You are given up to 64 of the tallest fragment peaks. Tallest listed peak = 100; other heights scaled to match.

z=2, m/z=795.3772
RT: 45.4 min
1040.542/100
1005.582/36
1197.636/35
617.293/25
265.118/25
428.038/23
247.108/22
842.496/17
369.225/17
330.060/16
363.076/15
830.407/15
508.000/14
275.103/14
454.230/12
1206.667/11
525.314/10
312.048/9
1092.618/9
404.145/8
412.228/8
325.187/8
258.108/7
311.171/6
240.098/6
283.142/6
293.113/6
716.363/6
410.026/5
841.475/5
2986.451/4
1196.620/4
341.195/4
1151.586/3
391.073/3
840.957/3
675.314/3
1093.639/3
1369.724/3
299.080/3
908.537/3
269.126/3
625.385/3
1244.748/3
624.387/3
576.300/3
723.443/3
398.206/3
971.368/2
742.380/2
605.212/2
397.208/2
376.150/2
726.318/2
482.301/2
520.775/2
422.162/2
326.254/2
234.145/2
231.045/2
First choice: EYEQPLNVYGYSK [0.99]
Error: -0.7 ppm; Share of listed intensity explained: 39%; Cleavages seen: 8 of 12; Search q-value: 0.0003; Precursor neutral mass: 1588.740 Da; Residues the ladder does not order: E1-Y2, E3-Q4, P5-L6, S12-K13
Peak assignments:
1040.542/100 = y9
1005.582/36 = ?
1197.636/35 = ?
617.293/25 = y5
265.118/25 = a2
428.038/23 = ?
247.108/22 = ?
842.496/17 = ?
369.225/17 = ?
330.060/16 = ?
363.076/15 = ?
830.407/15 = y7
508.000/14 = ?
275.103/14 = b2-H2O
454.230/12 = y4
1206.667/11 = ?
525.314/10 = ?
312.048/9 = ?
1092.618/9 = ?
404.145/8 = b3-H2O
412.228/8 = ?
325.187/8 = int. PLN
258.108/7 = ?
311.171/6 = ?
240.098/6 = ?
283.142/6 = ?
293.113/6 = b2
716.363/6 = y6
410.026/5 = ?
841.475/5 = ?
2986.451/4 = ?
1196.620/4 = ?
341.195/4 = ?
1151.586/3 = ?
391.073/3 = ?
840.957/3 = ?
675.314/3 = ?
1093.639/3 = ?
1369.724/3 = ?
299.080/3 = ?
908.537/3 = ?
269.126/3 = ?
625.385/3 = ?
1244.748/3 = ?
624.387/3 = ?
576.300/3 = ?
723.443/3 = ?
398.206/3 = ?
971.368/2 = ?
742.380/2 = ?
605.212/2 = ?
397.208/2 = y3
376.150/2 = ?
726.318/2 = ?
482.301/2 = ?
520.775/2 = y9²⁺
422.162/2 = ?
326.254/2 = ?
234.145/2 = y2
231.045/2 = ?

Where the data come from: Enzyme used for proteolysis: trypsin.